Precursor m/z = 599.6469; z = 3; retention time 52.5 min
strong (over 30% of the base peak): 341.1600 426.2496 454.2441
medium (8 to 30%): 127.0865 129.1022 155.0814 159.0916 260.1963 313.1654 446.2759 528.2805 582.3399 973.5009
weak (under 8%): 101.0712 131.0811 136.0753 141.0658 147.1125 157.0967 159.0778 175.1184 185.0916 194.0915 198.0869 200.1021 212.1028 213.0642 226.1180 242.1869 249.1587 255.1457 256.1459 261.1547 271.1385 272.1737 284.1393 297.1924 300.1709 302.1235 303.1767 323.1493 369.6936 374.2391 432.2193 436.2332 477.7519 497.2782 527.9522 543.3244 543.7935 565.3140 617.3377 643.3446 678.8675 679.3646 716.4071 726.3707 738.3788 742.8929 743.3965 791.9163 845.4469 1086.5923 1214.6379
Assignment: ASGPGAAAQIQEVK[Carbamidomethyl]EQR (90%)
Elemental formula: C74H125N25O27
Calculated monoisotopic mass: 1795.9177 Da
Bond coverage: 14 of 16
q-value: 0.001
Protein match: Band 3 anion transport protein (Slc4a1, P04919)
Peak identities:
* 175.1184 = y1
* 303.1767 = y2
* 432.2193 = y3
* 617.3377 = y4
* 716.4071 = y5
* 845.4469 = y6
* 973.5009 = y7
* 1086.5923 = y8
* 543.7935 = y8 2+
* 1214.6379 = y9
* 643.3446 = y10 2+
* 678.8675 = y11 2+
* 742.8929 = y13 2+
* 527.9522 = y14 3+
* 159.0778 = b2
* 300.1709 = y4-H2O 2+
* 141.0658 = b2-H2O
* 198.0869 = b3-H2O
* 131.0811 = a2
* 101.0712 = immonium Q
* 679.3646 = y11 2+ iso1
* 743.3965 = y13 2+ iso1

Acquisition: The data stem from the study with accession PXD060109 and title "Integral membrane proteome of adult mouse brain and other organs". The origin of the sample is Mus musculus. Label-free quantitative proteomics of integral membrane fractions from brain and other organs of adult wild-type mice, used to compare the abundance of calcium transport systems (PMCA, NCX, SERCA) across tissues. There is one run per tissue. Conditions of this sample: genotype: wild type; material: heart; extract: integral membrane fraction (carbonate-extracted); time: adult. Proteolysis: trypsin.